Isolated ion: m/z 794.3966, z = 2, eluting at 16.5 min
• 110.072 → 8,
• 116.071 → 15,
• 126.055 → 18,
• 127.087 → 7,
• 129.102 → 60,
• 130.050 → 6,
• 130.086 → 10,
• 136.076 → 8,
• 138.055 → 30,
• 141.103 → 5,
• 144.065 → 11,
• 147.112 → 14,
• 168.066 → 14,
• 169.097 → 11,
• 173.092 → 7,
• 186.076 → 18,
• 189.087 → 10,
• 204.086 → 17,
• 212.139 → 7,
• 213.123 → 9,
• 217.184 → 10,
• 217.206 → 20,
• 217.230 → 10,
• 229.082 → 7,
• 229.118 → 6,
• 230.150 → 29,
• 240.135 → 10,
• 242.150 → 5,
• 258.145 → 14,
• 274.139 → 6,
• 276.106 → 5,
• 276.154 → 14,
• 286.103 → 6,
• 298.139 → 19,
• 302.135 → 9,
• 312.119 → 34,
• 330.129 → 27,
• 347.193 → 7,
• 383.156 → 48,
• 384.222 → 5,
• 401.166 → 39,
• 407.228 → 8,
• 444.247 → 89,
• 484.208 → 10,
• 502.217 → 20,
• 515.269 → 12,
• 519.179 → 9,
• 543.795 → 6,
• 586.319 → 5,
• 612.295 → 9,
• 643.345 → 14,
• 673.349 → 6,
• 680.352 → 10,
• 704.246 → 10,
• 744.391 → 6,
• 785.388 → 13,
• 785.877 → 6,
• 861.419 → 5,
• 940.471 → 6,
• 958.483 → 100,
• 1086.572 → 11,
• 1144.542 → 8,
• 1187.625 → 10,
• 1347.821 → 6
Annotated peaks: {"147.112": "y1", "276.154": "y2", "347.193": "y3", "444.247": "y4", "586.319": "y6", "673.349": "y7", "861.419": "y9", "958.483": "y10", "1086.572": "y11", "543.795": "y11 2+", "1187.625": "y12", "680.352": "y14 2+", "229.082": "b2", "330.129": "b3", "401.166": "b4", "502.217": "b5", "1144.542": "b12", "129.102": "y1-H2O", "130.086": "y1-NH3", "258.145": "y2-H2O", "940.471": "y10-H2O", "312.119": "b3-H2O", "383.156": "b4-H2O", "484.208": "b5-H2O", "612.295": "b6-H2O", "302.135": "a3", "785.388": "prec-H2O 2+", "785.877": "prec-NH3 2+", "141.103": "internal-AP-CO", "169.097": "internal-AP", "173.092": "internal-TA", "189.087": "internal-ST", "212.139": "internal-TK-H2O", "230.150": "internal-TK", "240.135": "internal-AAP", "274.139": "internal-TAT", "298.139": "internal-PAE"}
Sequence: (ac)-ADTATKPSTSAAPAEK (99%)
PTMs: acetylation on the N-terminus
Calculated monoisotopic mass: 1586.7788 Da
Error: -0.1 ppm
Cleavages seen: 12 of 15
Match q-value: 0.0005
Residues the ladder does not order: A1-D2, S8-T9

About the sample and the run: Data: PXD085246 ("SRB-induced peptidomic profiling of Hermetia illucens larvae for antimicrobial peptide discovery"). Source species: Hermetia illucens. Sample conditions: material: whole larvae; time: fifth-instar larvae, 24 h after challenge; treatment: untreated control; extract: 8 M urea lysate, ultrafiltration filtrate (peptides). Digestion protocol: none (no protease). Setup: Q Exactive HF-X, HCD.